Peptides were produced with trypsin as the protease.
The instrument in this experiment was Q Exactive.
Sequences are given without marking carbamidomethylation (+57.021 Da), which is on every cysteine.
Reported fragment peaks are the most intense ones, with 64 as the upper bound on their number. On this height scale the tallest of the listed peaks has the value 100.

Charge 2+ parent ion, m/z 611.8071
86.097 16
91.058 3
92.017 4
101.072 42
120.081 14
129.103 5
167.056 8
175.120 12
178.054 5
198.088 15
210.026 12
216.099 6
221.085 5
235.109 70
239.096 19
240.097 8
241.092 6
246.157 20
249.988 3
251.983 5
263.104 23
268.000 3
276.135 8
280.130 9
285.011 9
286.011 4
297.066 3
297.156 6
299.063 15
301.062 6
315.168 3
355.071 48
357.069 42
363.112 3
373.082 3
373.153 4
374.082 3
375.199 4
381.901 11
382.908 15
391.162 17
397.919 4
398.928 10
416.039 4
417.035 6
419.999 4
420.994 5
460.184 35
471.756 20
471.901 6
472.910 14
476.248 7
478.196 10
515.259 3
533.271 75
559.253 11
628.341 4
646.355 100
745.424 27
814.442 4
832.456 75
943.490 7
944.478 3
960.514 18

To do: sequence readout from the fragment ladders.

The 2+ precursor ion, m/z 611.8071, has neutral mass 1221.600 Da.

Reading from the C-terminal end, the y series starts at water plus a proton (19.018):
y1 175.120: +156.102 = R
y2 246.157: +71.037 = A
y3 375.199: +129.042 = E
y4 476.248: +101.049 = T
y5 533.271: +57.023 = G
y6 646.355: +113.084 = L/I
y7 745.424: +99.069 = V
y8 832.456: +87.032 = S
y9 960.514: +128.058 = Q
Spacing between the final y ion and MH+: 262.09 = a gap that could be D + F, or M + M

b ladder from the N-terminus, baseline proton = 1.007:
b2 263.104: +262.097 = a gap that could be D + F, or M + M
b3 391.162: +128.058 = Q
b4 478.196: +87.034 = S

These singly charged ions give only part of the sequence: [262.097]QSVLGTEAR. L is written for L/I.

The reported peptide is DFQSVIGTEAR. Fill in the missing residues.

The gap of 262.097 is DF, calculated 262.095.
Total: 1221.599 Da calculated, 1221.600 Da from the precursor.

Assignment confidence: 0.99
Peak assignments: 175.120 [y1], 246.157 [y2], 375.199 [y3], 476.248 [y4], 533.271 [y5], 646.355 [y6], 745.424 [y7], 832.456 [y8], 960.514 [y9], 263.104 [b2], 391.162 [b3], 478.196 [b4], 515.259 [y5-H2O], 628.341 [y6-H2O], 315.168 [y6-NH3^2], 814.442 [y8-H2O], 943.490 [y9-NH3], 471.756 [y9-H2O^2], 373.153 [b3-H2O], 460.184 [b4-H2O], 559.253 [b5-H2O], 235.109 [a2], 198.088 [internal QS-H2O], 216.099 [internal QS], 276.135 [internal FQ], 86.097 [Imm-L/I], 101.072 [Imm-Q], 120.081 [Imm-F]